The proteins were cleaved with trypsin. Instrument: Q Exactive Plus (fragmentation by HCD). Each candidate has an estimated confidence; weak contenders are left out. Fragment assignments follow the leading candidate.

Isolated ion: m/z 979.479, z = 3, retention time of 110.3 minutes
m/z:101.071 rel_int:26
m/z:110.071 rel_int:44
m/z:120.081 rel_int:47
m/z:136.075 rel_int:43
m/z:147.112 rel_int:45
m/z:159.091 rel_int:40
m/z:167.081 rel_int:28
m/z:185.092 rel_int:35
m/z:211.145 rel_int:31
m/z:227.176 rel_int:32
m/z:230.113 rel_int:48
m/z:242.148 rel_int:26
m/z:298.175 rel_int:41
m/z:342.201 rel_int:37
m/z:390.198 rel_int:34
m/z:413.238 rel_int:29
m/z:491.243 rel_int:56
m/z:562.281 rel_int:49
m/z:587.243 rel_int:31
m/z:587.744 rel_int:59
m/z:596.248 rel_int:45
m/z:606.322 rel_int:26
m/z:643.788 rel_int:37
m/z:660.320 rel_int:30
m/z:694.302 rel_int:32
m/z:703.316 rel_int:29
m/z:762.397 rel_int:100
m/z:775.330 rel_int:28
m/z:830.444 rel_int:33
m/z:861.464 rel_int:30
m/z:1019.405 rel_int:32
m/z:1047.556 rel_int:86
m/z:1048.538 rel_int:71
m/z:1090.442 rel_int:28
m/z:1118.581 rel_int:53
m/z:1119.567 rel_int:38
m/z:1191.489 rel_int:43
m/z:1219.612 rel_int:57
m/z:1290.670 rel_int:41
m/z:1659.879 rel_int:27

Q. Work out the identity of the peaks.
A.
m/z 101.071: immonium Q
m/z 147.112: y1
m/z 159.091: immonium W
m/z 230.113: internal-TQ
m/z 242.148: internal-QL
m/z 390.198: y4
m/z 491.243: y5
m/z 562.281: y6
m/z 587.243: b10-H2O(2+)
m/z 596.248: b10(2+)
m/z 643.788: b11-H2O(2+)
m/z 703.316: b12(2+)
m/z 762.397: y8
m/z 775.330: b6
m/z 861.464: y9
m/z 1019.405: b8
m/z 1090.442: b9
m/z 1118.581: y11
m/z 1191.489: b10
m/z 1290.670: y13

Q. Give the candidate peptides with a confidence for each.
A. {"RM[Oxidation]QDLDEDATLTQLATAWVSLATGGEK": "very strong, 99%"}

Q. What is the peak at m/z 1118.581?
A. Assignment for m/z 1118.581: y11, i.e. the last 11 residues (AWVSLATGGEK), charge 1+.